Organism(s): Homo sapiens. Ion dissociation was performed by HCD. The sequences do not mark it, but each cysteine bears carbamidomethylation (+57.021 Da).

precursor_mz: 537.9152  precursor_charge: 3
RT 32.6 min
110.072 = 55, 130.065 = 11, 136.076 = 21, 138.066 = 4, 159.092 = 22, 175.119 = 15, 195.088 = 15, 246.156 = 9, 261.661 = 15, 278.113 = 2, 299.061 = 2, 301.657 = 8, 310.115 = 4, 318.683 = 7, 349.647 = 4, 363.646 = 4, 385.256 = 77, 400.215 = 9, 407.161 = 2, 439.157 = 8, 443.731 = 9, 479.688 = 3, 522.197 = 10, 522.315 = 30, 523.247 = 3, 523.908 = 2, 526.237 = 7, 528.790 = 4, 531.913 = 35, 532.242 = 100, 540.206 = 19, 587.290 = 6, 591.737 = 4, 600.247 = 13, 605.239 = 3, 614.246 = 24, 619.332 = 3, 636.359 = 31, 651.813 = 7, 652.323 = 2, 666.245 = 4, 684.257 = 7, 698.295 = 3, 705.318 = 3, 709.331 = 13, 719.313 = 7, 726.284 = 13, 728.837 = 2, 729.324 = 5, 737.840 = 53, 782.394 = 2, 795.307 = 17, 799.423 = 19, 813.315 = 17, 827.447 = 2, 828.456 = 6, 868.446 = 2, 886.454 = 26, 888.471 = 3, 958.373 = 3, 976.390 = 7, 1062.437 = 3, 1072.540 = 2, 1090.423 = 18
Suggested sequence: HGDETWSYNHPIR
P(correct): 99%
Other contenders: -
Elemental formula: C71H98N22O22; Monoisotopic mass: 1610.7226 Da; Bond coverage: 11 of 12; Observed mass: 1610.724 Da
Assigned peaks:
mz,ion
110.072,imm H
136.076,imm Y
159.092,imm W
175.119,y1
195.088,b2
261.661,y4²⁺
278.113,internal-YN
310.115,b3
318.683,y5²⁺
363.646,b6²⁺
385.256,y3
400.215,y6²⁺
407.161,b7²⁺
439.157,b4
443.731,y7²⁺
479.688,b8-H2O²⁺
522.197,b5-H2O
522.315,y4
531.913,p-H2O³⁺
532.242,p-NH3³⁺
540.206,b5
587.290,y9²⁺
605.239,b10-H2O²⁺
614.246,b10²⁺
619.332,y5-NH3
636.359,y5
651.813,y10²⁺
698.295,a6
709.331,y11²⁺
719.313,b12²⁺
726.284,b6
728.837,y12-H2O²⁺
729.324,y12-NH3²⁺
737.840,y12²⁺
782.394,y6-NH3
795.307,b7-H2O
799.423,y6
813.315,b7
868.446,y7-H2O
886.454,y7
958.373,b8-H2O
976.390,b8
1072.540,y8
1090.423,b9